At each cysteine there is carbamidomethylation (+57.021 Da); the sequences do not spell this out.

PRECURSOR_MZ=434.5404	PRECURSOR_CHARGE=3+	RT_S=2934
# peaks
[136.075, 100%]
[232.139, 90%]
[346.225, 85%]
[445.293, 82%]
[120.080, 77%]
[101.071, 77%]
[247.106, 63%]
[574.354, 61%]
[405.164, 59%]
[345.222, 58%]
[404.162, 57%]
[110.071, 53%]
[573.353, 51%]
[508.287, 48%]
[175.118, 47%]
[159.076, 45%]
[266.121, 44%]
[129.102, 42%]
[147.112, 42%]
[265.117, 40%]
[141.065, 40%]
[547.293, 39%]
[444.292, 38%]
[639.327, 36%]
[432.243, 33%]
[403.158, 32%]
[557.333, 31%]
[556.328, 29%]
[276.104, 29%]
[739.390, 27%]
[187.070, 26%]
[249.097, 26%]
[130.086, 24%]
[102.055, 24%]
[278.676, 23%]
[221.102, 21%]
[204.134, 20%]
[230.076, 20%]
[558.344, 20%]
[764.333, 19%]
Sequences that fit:
* GEFDNGHLPSTK | 90%
Modified residues: none
Monoisotopic mass: 1300.6048 Da
Explained intensity: 21%
Backbone bonds with an ion: 3 of 11
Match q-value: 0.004
Peak annotations:
imm(E) 102.055
imm(H) 110.071
imm(F) 120.080
y1-H2O 129.102
y1-NH3 130.086
y1 147.112
a2 159.076
b2 187.070
y4 432.243

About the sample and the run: Enzyme used for proteolysis: trypsin. Precursor fragmentation: HCD.